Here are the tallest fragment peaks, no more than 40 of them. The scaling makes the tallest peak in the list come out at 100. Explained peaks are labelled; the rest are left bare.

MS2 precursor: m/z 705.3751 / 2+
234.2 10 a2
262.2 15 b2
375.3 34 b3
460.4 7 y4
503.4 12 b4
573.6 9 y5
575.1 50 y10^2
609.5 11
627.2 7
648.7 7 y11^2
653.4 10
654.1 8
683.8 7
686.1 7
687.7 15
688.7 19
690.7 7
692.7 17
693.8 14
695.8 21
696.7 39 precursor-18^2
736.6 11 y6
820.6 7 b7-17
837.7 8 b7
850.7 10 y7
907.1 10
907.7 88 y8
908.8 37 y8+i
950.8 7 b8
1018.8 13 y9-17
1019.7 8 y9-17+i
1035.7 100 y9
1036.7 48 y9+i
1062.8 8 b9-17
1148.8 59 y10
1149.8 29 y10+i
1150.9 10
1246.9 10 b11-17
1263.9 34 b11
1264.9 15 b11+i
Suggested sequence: NFLQGNYLEAIK
Reliability: very high, 99%
PTMs: none
Chemical formula: C65H100N16O19
Theoretical neutral mass: 1408.7351 Da
Bonds covered: 9 of 11
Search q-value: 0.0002
Precursor neutral mass: 1408.736 Da
Residues the ladder does not order: E9-I11

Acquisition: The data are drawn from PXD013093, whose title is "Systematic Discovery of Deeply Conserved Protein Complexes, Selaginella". The sample originates from Selaginella moellendorffii. Recorded for this sample: run type: fraction series; material: green tissue; extract: native protein extract, size exclusion chromatography; fraction: SEC fraction 12. Digest: trypsin. These spectra were measured on Orbitrap Fusion Lumos. Expect fragment mass errors of up to 0.5 m/z.